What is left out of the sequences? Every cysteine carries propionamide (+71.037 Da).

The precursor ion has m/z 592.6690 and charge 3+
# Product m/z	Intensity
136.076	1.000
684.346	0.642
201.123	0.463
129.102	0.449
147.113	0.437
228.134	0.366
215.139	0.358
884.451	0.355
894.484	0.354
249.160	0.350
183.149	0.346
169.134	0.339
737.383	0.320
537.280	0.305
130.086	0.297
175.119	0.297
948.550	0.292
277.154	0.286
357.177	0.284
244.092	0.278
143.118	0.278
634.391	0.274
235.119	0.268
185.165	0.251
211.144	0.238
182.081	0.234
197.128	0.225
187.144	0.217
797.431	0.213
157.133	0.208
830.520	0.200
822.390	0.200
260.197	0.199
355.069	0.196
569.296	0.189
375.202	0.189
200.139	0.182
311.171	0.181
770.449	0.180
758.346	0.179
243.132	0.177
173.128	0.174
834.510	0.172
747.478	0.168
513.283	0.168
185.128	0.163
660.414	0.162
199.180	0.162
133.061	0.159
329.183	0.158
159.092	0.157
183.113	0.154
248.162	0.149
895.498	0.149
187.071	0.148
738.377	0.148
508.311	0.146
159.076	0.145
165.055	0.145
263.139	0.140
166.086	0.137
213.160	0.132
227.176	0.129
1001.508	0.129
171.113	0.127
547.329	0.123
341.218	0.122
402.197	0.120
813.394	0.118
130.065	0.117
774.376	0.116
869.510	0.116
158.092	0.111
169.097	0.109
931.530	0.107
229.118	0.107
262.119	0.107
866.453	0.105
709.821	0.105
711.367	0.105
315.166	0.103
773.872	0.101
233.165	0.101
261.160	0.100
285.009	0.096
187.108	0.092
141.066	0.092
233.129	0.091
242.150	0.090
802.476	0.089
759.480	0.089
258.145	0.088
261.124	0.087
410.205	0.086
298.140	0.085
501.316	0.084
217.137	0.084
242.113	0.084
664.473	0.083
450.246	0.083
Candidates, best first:
1. IENLTSAVNSLNFIIK: 0.99
Error: +1.3 ppm
Matched intensity: 19%
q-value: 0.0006
Species: Homo sapiens
Measured neutral mass: 1774.985 Da
Fragment ions: 147.113 (y1 +K), 260.197 (y2 +I), 187.144 (y3^2 +I), 634.391 (y5 +NF), 747.478 (y6 +L), 834.510 (y7 +S), 948.550 (y8 +N), 243.132 (b2 +IE), 357.177 (b3 +N), 129.102 (y1-18), 130.086 (y1-17), 931.530 (y8-17), 711.367 (b7-18), 215.139 (a2), 329.183 (a3)

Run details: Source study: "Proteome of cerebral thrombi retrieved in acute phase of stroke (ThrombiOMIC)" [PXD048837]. Sample from Homo sapiens. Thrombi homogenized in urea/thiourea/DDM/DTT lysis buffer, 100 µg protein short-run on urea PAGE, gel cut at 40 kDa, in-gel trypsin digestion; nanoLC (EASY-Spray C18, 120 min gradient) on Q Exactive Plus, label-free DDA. Sample conditions: material: cerebral thrombus; clinical group: acute ischemic stroke with large vessel occlusion; treatment: mechanical thrombectomy; extract: gel portion 130-40 kDa, in-gel tryptic digest. The protease here was trypsin. Ion dissociation was performed by HCD.